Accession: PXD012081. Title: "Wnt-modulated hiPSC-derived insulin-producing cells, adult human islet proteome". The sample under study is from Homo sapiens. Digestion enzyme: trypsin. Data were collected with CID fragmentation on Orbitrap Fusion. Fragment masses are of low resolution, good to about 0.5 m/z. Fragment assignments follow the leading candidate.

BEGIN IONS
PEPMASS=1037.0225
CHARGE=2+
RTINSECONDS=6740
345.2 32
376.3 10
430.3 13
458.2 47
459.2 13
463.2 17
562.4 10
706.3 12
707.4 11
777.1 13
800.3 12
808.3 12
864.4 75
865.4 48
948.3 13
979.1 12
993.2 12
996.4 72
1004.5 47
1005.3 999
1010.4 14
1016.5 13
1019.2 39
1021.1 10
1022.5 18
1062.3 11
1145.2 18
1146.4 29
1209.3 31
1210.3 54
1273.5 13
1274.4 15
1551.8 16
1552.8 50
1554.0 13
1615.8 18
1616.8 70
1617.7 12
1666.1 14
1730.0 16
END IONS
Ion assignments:
- y1, 376.3
- y2, 463.2
- y5, 706.3
- y7, 864.4
- b1, 345.2
- b2, 458.2
- b8, 1209.3
- b2 isotope, 459.2
- y7 isotope, 865.4
Sequences that fit:
* (+229.16)-DIPNMFM(+15.99)DSAGSVSK(+229.16), probability 0.85
Mods: a TMT 6/10/11-plex tag on the N-terminus, oxidation on M7 and a TMT 6/10/11-plex tag on K15
Molecular formula: C83[13C]8H147N19[15N]2O29S2
Error: -0.9 ppm
Matched intensity: 15%
Protein's organism: Homo sapiens
Neutral mass: 2072.030 Da